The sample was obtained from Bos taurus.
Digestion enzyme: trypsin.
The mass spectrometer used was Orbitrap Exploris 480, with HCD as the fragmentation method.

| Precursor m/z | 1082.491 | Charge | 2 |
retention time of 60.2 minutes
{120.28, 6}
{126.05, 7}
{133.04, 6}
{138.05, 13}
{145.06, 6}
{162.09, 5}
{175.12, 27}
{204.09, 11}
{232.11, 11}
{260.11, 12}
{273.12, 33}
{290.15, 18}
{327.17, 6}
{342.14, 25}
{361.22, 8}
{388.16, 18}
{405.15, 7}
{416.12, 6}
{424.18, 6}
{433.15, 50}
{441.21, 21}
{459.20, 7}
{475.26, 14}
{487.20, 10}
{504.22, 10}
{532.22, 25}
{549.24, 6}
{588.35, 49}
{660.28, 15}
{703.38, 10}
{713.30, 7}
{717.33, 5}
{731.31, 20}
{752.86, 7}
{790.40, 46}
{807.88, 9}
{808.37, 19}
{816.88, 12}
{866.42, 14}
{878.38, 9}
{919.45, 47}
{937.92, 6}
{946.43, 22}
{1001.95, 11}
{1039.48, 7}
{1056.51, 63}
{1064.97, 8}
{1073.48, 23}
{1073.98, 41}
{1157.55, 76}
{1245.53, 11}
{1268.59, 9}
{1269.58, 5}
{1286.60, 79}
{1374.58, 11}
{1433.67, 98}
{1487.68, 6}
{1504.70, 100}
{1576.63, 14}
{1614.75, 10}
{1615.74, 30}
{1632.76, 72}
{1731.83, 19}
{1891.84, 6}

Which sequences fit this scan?
SGQC[Carbamidomethyl]VQAFETHESDINSVR [firm, 99%]

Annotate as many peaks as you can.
[(133.04, "imm. C(cam)"), (145.06, "b2"), (175.12, "y1"), (232.11, "internal C[Carbamidomethyl]V-CO"), (260.11, "internal C[Carbamidomethyl]V"), (273.12, "b3"), (361.22, "y3"), (388.16, "internal QC[Carbamidomethyl]V"), (405.15, "a4"), (416.12, "b4-NH3"), (433.15, "b4"), (459.20, "internal C[Carbamidomethyl]VQA"), (475.26, "y4"), (504.22, "a5"), (532.22, "b5"), (588.35, "y5"), (660.28, "b6"), (703.38, "y6"), (713.30, "b7-H2O"), (717.33, "y12²⁺"), (731.31, "b7"), (752.86, "y13²⁺"), (790.40, "y7"), (807.88, "y14-H2O²⁺"), (808.37, "y14-NH3²⁺"), (816.88, "y14²⁺"), (866.42, "y15²⁺"), (878.38, "b8"), (919.45, "y8"), (937.92, "y16-NH3²⁺"), (946.43, "y16²⁺"), (1001.95, "y17-NH3²⁺"), (1039.48, "y9-NH3"), (1056.51, "y9"), (1073.48, "prec-H2O²⁺"), (1073.98, "prec-NH3²⁺"), (1157.55, "y10"), (1245.53, "b11"), (1268.59, "y11-H2O"), (1269.58, "y11-NH3"), (1286.60, "y11"), (1374.58, "b12"), (1433.67, "y12"), (1487.68, "y13-NH3"), (1504.70, "y13"), (1576.63, "b14"), (1614.75, "y14-H2O"), (1615.74, "y14-NH3"), (1632.76, "y14"), (1731.83, "y15")]

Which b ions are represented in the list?
b2, b3, b4, b5, b6, b7, b8, b11, b12 and b14.

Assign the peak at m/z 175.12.
m/z 175.12 is assigned as y1, that is, the last residue (R), charge 1+.

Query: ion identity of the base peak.
mz=1504.70; ion=y13; description=the last 13 residues (AFETHESDINSVR), charge 1+